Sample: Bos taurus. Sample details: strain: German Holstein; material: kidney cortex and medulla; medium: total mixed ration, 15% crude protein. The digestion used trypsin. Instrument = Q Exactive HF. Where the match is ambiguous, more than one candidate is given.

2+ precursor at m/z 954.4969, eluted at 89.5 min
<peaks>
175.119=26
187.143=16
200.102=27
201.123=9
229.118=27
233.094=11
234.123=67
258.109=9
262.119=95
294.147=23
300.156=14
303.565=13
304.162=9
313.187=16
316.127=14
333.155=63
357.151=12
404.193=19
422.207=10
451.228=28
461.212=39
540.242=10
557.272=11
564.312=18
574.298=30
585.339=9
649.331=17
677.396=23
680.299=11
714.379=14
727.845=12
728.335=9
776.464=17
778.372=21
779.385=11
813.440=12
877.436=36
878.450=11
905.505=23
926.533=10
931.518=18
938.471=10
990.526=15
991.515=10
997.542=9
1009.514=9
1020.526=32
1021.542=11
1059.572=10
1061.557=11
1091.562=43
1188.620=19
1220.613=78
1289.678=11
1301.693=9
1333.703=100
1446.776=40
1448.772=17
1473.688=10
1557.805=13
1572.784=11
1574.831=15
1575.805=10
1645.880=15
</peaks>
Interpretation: NFAQIIEADEVLLFER isolated at M+1
ID confidence: 90%
Molecular formula: C87H135N21O27; Monoisotopic mass: 1905.9836 Da; Measured neutral mass: 1906.979 Da (M+1 peak); Residues the ladder does not order: N1-F2
Peak assignments: 1333.703 is y11 | 262.119 is b2 | 1220.613 is y10 | 234.123 is a2 | 333.155 is b3 | 1091.562 is y9 | 1446.776 is y12 | 461.212 is b4 | 1020.526 is y8 | 574.298 is b5 | 451.228 is y3 | 229.118 is int EV | 200.102 is int AQ | 175.119 is y1 | 905.505 is y7 | 677.396 is y5 | 564.312 is y4 | 776.464 is y6 | 313.187 is int AQI | 1574.831 is y13 | 1645.880 is y14 | 316.127 is b3-NH3 | 1557.805 is y13-NH3 | 557.272 is b5-NH3 | 304.162 is y2 | 201.123 is int EV-CO